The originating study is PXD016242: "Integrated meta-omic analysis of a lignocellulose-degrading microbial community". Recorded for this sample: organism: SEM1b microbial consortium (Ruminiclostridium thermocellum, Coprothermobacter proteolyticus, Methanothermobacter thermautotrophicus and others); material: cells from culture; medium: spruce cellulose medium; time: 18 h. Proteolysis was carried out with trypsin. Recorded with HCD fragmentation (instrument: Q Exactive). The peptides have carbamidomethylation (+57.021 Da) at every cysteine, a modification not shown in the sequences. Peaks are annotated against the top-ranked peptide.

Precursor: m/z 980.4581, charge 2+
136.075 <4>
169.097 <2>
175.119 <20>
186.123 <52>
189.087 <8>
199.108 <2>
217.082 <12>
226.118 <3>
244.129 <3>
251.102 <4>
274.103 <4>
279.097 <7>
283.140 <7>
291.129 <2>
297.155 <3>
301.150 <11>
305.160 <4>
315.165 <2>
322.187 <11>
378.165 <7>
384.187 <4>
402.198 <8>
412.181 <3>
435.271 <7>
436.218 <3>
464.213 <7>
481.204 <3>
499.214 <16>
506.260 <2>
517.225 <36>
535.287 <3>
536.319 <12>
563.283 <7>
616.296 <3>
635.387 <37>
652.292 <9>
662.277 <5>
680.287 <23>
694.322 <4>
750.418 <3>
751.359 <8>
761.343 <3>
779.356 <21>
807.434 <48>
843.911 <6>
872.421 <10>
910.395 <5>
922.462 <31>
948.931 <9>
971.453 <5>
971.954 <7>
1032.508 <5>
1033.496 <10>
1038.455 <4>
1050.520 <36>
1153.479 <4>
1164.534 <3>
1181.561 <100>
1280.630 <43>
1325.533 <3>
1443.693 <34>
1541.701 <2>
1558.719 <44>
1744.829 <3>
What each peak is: 175.119 -> y1, 322.187 -> y2, 435.271 -> y3, 536.319 -> y4, 635.387 -> y5, 750.418 -> y6, 807.434 -> y7, 922.462 -> y8, 1050.520 -> y9, 1181.561 -> y10, 1280.630 -> y11, 1443.693 -> y12, 1558.719 -> y13, 843.911 -> y14 2+, 872.421 -> y15 2+, 217.082 -> b2, 274.103 -> b3, 402.198 -> b4, 517.225 -> b5, 680.287 -> b6, 779.356 -> b7, 910.395 -> b8, 1038.455 -> b9, 1153.479 -> b10, 1325.533 -> b12, 305.160 -> y2-NH3, 1032.508 -> y9-H2O, 1033.496 -> y9-NH3, 1164.534 -> y10-NH3, 1541.701 -> y13-NH3, 384.187 -> b4-H2O, 499.214 -> b5-H2O, 662.277 -> b6-H2O, 761.343 -> b7-H2O, 189.087 -> a2, 652.292 -> a6, 751.359 -> a7, 971.453 -> prec-H2O 2+, 971.954 -> prec-NH3 2+, 186.123 -> internal GK, 244.129 -> internal KD, 251.102 -> internal DY-CO, 279.097 -> internal DY, 297.155 -> internal EGK-H2O, 301.150 -> internal GKD, 315.165 -> internal EGK, 378.165 -> internal DYV, 464.213 -> internal GKDY, 506.260 -> internal KDYV, 136.075 -> imm. Y
Shortlist: {"SEGKDYVMQDGDVTLFR": "99%"}
Modifications: none; Molecular formula: C84H130N22O30S; Monoisotopic mass: 1958.9044 Da; Mass error: -1.4 ppm; Share of listed intensity explained: 93%; Cleavages seen: 15 of 16; Precursor neutral mass: 1958.902 Da